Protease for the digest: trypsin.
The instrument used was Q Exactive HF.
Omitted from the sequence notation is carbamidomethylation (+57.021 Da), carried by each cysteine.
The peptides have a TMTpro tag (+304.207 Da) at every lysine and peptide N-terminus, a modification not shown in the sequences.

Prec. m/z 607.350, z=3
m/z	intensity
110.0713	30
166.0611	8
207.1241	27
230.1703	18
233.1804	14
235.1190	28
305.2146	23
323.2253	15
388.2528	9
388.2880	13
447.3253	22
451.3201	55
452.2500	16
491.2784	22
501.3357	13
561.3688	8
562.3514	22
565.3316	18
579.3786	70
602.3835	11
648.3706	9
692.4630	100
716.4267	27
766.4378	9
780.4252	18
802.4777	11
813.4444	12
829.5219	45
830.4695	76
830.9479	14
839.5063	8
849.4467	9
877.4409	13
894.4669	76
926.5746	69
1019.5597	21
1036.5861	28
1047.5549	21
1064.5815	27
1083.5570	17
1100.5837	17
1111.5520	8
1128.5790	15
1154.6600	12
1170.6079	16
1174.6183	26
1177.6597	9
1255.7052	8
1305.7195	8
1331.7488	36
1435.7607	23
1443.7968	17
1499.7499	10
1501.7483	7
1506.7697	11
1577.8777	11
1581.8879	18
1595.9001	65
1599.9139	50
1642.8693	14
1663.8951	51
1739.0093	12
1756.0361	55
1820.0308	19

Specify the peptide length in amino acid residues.
10 residues.

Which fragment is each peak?
451.32 [y1]; 579.38 [y2]; 692.46 [y3]; 829.52 [y4]; 926.57 [y5]; 1154.66 [y7]; 1255.71 [y8]; 452.25 [b1]; 565.33 [b2]; 780.43 [b4]; 894.47 [b5]; 1128.58 [b7]; 561.37 [y2-H2O]; 562.35 [y2-NH3]; 501.34 [b2-CH4SO]; 602.38 [b3-CH4SO]; 648.37 [b3-H2O]; 716.43 [b4-CH4SO]; 830.47 [b5-CH4SO]; 877.44 [b5-NH3]; 1064.58 [b7-CH4SO]; 1111.55 [b7-NH3]; 1177.66 [b8-CH4SO]; 1305.72 [b9-CH4SO]; 1100.58 [a7]; 1820.03 [p]; 110.07 [immonium H]; 305.21 [whole tag]

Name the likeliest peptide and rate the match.
- M[Oxidation]ITNNPHLQK, probability 99%